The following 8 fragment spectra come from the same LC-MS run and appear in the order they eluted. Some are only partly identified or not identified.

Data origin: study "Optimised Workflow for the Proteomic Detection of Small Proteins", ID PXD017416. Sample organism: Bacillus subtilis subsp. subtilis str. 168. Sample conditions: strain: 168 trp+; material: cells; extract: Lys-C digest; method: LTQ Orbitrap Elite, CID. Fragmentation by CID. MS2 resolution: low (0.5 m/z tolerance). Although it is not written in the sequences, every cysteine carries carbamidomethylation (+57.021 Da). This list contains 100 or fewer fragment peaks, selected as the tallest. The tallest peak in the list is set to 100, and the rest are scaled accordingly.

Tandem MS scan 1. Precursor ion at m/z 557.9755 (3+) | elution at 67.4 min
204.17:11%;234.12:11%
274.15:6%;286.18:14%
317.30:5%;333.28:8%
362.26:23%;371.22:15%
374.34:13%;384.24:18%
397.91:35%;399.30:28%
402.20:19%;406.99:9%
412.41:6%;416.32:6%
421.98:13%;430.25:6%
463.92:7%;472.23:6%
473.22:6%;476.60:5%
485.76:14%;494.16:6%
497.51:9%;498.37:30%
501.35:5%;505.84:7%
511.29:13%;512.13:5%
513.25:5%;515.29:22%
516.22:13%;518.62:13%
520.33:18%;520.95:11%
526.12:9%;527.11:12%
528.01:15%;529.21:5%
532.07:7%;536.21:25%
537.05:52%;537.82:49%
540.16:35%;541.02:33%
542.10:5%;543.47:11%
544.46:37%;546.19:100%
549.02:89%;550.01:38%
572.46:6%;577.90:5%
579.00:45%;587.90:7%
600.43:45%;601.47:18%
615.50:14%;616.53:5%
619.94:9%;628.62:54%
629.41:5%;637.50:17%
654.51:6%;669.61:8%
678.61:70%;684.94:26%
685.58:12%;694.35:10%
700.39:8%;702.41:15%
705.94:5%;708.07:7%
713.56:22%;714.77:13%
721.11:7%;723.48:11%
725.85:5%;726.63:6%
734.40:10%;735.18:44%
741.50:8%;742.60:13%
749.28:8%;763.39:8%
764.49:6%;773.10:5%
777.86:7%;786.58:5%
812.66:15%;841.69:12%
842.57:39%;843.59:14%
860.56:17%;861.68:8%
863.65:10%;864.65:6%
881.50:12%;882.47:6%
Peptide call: [Carbamyl]-GGQLVRSAGTSAQVLGK
ID confidence: 85%
Alternatives: none of these 15%
Precursor error: -1.0 ppm | Neutral mass: 1670.905 Da
Annotated peaks: y2 at 204.17, b3 at 286.18, y3 at 317.30, b8-H2O²⁺ at 397.91, b4 at 399.30, y8²⁺ at 402.20, b8²⁺ at 406.99, y4 at 416.32, b10²⁺ at 485.76, b5 at 498.37, y5 at 544.46, y12²⁺ at 587.90, y6 at 615.50, y6+i at 616.53, y13²⁺ or b6-NH3 at 637.50, b6 at 654.51, b14²⁺ at 678.61, y14²⁺ at 694.35, y7 at 702.41, b7-H2O at 723.48, b15²⁺ at 735.18, b7 at 741.50, b8 at 812.66, y9 at 860.56, y9+i at 861.68

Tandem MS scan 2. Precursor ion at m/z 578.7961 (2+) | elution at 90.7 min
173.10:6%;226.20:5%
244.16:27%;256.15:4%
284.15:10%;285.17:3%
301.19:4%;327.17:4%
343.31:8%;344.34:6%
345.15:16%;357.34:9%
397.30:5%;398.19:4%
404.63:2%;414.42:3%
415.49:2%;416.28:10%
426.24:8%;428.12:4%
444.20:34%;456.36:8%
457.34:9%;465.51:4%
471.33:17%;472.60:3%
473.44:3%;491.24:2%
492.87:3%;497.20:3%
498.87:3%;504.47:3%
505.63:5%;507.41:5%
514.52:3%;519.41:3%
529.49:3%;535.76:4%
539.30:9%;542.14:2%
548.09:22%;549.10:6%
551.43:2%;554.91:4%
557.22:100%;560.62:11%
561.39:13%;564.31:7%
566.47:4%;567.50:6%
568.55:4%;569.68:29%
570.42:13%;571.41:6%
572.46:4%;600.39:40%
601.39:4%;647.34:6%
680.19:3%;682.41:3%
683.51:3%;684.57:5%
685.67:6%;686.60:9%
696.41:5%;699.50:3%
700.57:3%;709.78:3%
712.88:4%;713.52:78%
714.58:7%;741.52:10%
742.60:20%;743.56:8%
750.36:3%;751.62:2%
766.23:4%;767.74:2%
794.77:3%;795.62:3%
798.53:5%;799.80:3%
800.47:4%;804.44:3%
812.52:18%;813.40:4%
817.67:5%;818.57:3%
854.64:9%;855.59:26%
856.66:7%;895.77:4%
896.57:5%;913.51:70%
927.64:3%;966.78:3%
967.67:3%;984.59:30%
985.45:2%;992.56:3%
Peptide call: [Carbamyl]-EGDVIENLPK
ID confidence: 90%
Alternatives: none in contention
Precursor error: +0.4 ppm | Neutral mass: 1155.578 Da
Annotated peaks: b1 at 173.10, y2-H2O at 226.20, y2 at 244.16, b3-H2O at 327.17, b3 at 345.15, y3 at 357.34, a4 at 416.28, b4-H2O at 426.24, b4 at 444.20, y4 at 471.33, b5-H2O at 539.30, b5 at 557.22, precursor-H2O²⁺ at 569.68, y5 at 600.39, y5+i at 601.39, y6-NH3 at 696.41, y6 at 713.52, y6+i at 714.58, b7 at 800.47, y7 at 812.52, y7+i at 813.40, b8 at 913.51, y8 at 927.64, y9 at 984.59, y9+i at 985.45, b9-H2O at 992.56

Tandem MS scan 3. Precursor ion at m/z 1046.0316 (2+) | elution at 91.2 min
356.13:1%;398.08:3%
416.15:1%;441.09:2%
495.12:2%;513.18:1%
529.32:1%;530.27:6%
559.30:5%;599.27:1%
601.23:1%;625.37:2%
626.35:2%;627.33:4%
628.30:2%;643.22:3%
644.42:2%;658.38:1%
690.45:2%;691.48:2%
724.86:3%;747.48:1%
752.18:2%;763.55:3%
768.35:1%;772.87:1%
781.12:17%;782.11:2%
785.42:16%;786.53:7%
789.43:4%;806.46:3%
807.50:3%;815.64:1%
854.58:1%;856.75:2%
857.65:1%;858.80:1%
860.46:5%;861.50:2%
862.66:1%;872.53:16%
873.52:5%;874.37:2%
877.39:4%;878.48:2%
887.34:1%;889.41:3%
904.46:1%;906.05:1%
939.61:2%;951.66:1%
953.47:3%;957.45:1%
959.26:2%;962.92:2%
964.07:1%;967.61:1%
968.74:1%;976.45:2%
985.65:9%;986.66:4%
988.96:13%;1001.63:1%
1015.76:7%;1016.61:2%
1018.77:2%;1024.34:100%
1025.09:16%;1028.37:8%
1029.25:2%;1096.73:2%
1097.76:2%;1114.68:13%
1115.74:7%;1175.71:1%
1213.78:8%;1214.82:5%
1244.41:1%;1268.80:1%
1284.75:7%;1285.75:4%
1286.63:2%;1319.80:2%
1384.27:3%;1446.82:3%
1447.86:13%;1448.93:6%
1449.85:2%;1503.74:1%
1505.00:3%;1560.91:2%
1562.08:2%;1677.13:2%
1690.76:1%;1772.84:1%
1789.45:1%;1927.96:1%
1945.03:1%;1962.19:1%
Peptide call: none found
Neutral mass: 2090.049 Da

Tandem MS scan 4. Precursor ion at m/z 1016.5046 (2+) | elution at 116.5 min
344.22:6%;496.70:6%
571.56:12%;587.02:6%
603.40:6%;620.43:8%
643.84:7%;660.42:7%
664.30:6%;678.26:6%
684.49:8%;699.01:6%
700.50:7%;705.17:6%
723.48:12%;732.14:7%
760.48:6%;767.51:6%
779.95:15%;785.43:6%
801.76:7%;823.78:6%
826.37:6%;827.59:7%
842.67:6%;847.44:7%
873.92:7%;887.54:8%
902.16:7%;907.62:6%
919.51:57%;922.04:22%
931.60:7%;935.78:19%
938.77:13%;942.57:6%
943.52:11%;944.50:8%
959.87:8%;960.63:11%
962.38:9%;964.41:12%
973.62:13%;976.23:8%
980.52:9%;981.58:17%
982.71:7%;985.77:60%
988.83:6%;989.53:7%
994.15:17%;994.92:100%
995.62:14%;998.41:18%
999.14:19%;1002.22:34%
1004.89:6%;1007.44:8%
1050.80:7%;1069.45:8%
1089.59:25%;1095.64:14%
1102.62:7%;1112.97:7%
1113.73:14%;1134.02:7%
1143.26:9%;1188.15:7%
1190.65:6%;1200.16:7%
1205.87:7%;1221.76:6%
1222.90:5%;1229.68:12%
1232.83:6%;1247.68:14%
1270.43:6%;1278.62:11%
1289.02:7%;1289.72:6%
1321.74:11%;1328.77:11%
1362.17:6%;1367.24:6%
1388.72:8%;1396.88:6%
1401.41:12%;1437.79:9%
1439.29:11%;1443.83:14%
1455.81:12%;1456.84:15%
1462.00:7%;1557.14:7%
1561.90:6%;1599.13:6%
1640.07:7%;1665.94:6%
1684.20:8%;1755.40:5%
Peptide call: [Carbamyl]-TQANILTGTGLPVSNDEMK
ID confidence: 90%
Alternatives: none in contention
Precursor error: +0.2 ppm | Neutral mass: 2030.995 Da
Annotated peaks: b3 at 344.22, b5 at 571.56, b6 at 684.49, y6 at 723.48, b7-H2O at 767.51, b7 at 785.43, b8 at 842.67, y8 at 919.51, y18-H2O²⁺ at 935.78, b9 at 943.52, b9+i at 944.50, precursor-H2O²⁺ at 1007.44, y10 at 1089.59, b11-H2O at 1095.64, b11 at 1113.73, y11 at 1190.65, y12-H2O at 1229.68, y12 at 1247.68, b14 at 1396.88, y14-H2O at 1443.83

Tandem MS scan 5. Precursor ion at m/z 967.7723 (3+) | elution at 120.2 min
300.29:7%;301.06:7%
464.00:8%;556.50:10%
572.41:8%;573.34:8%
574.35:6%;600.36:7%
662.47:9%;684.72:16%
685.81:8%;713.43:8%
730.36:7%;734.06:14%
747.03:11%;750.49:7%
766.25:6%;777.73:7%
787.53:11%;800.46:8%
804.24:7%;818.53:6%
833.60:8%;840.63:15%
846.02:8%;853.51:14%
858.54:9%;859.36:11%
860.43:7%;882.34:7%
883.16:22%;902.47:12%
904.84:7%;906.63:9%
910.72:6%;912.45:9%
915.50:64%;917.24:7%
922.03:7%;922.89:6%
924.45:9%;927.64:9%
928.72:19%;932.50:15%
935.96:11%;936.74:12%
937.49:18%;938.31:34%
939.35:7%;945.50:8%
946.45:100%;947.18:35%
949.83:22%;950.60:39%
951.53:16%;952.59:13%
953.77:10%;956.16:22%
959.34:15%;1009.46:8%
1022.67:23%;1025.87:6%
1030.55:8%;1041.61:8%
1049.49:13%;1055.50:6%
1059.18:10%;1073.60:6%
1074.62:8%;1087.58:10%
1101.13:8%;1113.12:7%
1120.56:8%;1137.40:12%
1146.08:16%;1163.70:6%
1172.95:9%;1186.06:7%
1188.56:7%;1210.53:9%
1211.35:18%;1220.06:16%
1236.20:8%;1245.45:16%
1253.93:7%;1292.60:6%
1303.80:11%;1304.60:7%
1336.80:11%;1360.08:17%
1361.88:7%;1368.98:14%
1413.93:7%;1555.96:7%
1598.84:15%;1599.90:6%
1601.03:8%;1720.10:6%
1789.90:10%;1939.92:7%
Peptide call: [Carbamyl]-GEAYFVDSNSVRVMDENSAQTYTFK
ID confidence: 85%
Alternatives: none of these 15%
Precursor error: +1.0 ppm | Neutral mass: 2900.295 Da
Annotated peaks: b3 at 301.06, b4 at 464.00, b12²⁺ at 684.72, y6 at 787.53, y7 at 858.54, b8 at 912.45, b16²⁺ at 922.03, y16²⁺ at 938.31, y8 at 945.50, b9-NH3 at 1009.46, b18²⁺ at 1022.67, y9-H2O at 1041.61, y19-H2O²⁺ at 1087.58, y20²⁺ at 1146.08, b21-H2O²⁺ at 1163.70, b21²⁺ at 1172.95, y10 at 1188.56, y21-H2O²⁺ at 1210.53, y21²⁺ at 1220.06, b22²⁺ at 1253.93, y11 at 1303.80, y23²⁺ at 1336.80, b14 at 1598.84, b14+i at 1599.90

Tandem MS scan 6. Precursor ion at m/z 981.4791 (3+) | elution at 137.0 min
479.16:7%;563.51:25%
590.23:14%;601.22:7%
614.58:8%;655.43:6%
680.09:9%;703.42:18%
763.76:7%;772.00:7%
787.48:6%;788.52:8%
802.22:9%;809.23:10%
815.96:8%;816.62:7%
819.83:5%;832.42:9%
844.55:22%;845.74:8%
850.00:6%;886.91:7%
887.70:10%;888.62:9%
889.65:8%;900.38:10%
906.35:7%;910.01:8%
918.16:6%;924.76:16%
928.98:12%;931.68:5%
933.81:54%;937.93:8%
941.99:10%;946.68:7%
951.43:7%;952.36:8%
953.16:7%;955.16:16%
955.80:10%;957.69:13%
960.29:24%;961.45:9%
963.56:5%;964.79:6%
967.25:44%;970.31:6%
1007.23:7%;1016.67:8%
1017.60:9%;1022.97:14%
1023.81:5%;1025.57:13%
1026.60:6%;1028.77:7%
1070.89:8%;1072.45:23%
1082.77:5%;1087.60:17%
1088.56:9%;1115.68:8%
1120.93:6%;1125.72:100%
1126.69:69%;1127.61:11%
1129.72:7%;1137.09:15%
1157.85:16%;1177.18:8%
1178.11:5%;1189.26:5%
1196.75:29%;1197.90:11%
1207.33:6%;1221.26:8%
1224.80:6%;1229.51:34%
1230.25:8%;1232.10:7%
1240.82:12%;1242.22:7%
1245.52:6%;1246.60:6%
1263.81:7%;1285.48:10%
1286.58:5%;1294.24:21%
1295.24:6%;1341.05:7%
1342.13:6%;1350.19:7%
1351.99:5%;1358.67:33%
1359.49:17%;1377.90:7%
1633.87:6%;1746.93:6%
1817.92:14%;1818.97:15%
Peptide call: [Carbamyl]-ECQELVERTGIDCLAPALGSVHGPYK
ID confidence: 85%
Alternatives: none of these 15%
Precursor error: +3.1 ppm | Neutral mass: 2941.415 Da
Annotated peaks: y11²⁺ at 563.51, b4 at 590.23, y13²⁺ at 655.43, b11²⁺ at 680.09, b5 at 703.42, y7 at 787.48, y8 at 844.55, y8+i at 845.74, y9 at 957.69, y10 at 1028.77, b8 at 1087.60, b8+i at 1088.56, y11 at 1125.72, y11+i at 1126.69, y22²⁺ at 1177.18, y12 at 1196.75, y12+i at 1197.90, b10 at 1245.52, b10+i at 1246.60, b11 at 1358.67, b11+i at 1359.49, b13 at 1633.87, b14 at 1746.93, b15 at 1817.92, b15+i at 1818.97

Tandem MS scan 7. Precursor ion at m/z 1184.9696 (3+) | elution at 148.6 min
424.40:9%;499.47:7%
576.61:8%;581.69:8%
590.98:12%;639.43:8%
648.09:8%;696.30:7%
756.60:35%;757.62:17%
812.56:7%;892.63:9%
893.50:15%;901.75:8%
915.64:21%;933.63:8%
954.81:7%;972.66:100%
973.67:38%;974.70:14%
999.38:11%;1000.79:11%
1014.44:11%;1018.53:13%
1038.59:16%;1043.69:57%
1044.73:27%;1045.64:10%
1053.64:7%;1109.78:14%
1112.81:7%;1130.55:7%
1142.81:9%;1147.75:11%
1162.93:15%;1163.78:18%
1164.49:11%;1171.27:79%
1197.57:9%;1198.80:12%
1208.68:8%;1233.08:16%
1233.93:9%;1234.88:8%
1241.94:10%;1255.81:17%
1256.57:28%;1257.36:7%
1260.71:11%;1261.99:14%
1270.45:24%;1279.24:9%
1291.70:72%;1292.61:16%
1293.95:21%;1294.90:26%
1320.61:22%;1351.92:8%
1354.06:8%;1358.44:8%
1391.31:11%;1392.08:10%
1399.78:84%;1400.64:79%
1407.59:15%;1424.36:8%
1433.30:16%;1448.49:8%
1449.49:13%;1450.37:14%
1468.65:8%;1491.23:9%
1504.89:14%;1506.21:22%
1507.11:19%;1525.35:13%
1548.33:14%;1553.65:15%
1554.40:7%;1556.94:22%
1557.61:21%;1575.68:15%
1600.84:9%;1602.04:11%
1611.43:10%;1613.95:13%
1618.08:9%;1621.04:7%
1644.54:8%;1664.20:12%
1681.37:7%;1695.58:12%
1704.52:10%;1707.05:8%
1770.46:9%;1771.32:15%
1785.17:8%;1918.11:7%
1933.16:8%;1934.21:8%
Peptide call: [Carbamyl]-ALTITNVPGSTLSREADYTLLLHAGPEIAVASTK
ID confidence: 35%
Alternatives: none of these 65%
Neutral mass: 3551.887 Da
Annotated peaks: b4-H2O at 424.40, b10²⁺ at 499.47, y12²⁺ at 590.98, b6-H2O at 639.43, b7 at 756.60, b7+i at 757.62, y17²⁺ or b9-H2O at 892.63, y9 at 915.64, y27³⁺ at 933.63, y10 at 972.66, y10+i at 973.67, y11 at 1043.69, y11+i at 1044.73, y22²⁺ at 1171.27, b23²⁺ at 1255.81, y13 at 1293.95, y29²⁺ at 1506.21, y16 at 1621.04, b32-H2O²⁺ at 1644.54, b18 at 1933.16, b18+i at 1934.21

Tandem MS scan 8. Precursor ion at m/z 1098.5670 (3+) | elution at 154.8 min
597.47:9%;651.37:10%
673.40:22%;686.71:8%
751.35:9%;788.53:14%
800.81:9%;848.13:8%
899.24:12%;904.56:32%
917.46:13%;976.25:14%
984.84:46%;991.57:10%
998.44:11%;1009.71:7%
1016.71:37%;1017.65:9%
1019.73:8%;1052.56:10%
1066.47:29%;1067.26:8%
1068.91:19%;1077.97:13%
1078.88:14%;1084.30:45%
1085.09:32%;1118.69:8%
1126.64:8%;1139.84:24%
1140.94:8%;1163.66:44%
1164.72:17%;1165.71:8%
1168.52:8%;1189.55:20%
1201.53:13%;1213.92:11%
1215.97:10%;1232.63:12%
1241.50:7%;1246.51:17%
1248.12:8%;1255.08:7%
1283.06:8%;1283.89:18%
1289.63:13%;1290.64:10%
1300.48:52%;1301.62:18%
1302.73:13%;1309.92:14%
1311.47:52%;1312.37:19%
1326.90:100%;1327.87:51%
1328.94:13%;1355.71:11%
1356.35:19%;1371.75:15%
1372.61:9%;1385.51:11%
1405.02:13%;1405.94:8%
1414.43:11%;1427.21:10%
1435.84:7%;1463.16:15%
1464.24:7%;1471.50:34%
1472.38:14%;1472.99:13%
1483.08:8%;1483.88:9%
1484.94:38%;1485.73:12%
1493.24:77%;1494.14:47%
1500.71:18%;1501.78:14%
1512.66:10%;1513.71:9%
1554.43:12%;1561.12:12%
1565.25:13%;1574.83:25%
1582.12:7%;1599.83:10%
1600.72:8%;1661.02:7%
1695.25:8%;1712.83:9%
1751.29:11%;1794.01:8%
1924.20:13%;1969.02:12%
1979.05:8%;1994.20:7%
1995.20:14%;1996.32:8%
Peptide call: [Carbamyl]-GGLVVDIGVRGFIPASLVEAHFVEDFTDYK
ID confidence: 65%
Alternatives: none of these 35%
Neutral mass: 3292.679 Da
Annotated peaks: y5 at 673.40, y11²⁺ at 686.71, y6 at 788.53, b17²⁺ at 848.13, y24³⁺ at 904.56, y7 at 917.46, y17²⁺ at 984.84, b10-H2O at 991.57, y8-H2O at 998.44, b10 at 1009.71, y8 at 1016.71, y8+i at 1017.65, b21²⁺ or b11 at 1066.47, b22²⁺ at 1139.84, y9 at 1163.66, y9+i at 1164.72, b23²⁺ at 1189.55, b12 at 1213.92, y10 at 1300.48, y10+i at 1301.62, b25²⁺ at 1311.47, b13 at 1326.90, b13+i at 1327.87, y24²⁺ at 1355.71, y11 at 1371.75, y11+i at 1372.61, y26²⁺ at 1463.16, b28-H2O²⁺ or y12-NH3 at 1483.88, b28²⁺ at 1493.24, y12 at 1500.71, y12+i at 1501.78, y27²⁺ at 1512.66, b16 at 1582.12, y13 at 1599.83, y13+i at 1600.72, y14 at 1712.83, b18 at 1794.01, b20 at 1994.20